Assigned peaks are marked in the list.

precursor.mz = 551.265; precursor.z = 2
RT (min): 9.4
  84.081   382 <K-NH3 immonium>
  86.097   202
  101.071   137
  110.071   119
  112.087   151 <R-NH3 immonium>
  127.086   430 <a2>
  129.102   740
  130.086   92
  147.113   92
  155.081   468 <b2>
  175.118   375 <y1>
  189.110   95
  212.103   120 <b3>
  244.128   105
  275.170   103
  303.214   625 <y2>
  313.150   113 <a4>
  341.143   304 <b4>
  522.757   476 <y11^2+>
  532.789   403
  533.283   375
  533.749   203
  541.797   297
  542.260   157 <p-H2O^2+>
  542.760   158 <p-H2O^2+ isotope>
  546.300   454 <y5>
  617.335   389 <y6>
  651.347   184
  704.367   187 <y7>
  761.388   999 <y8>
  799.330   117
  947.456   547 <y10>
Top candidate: GPGEGSAGGEKR, 99%
Modified residues: none; Intensity explained: 66%; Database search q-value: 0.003; Source protein: Transcription intermediary factor 1-beta (TRIM28, Q13263); Position in protein: 21-32; Taxon: Homo sapiens; Measured neutral mass: 1100.515 Da; Specificity: one end was not made by the enzyme; Stretches of unproven order: G8-E10

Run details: The sample was obtained from Homo sapiens. The sample: strain: HEK293T; material: cells; genotype: FLAG-KAP1 overexpression. The proteins had been digested by trypsin. Fragmentation was carried out by HCD, with Q Exactive as the instrument.